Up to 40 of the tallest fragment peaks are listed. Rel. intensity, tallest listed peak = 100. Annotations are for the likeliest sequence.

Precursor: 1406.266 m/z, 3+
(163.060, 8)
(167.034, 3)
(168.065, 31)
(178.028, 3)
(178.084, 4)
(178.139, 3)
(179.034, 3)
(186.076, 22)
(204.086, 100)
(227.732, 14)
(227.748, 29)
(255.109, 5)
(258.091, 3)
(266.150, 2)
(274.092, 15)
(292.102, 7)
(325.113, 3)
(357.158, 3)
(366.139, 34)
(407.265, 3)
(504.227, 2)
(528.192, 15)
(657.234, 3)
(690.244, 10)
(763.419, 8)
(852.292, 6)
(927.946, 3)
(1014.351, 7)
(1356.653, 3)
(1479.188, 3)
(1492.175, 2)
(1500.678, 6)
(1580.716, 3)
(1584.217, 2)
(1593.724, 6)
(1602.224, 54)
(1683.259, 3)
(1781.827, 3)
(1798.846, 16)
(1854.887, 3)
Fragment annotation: none made
Top hit: no confident match
Measured neutral mass: 4215.776 Da

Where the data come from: Cleaved with trypsin. Frag. method: HCD.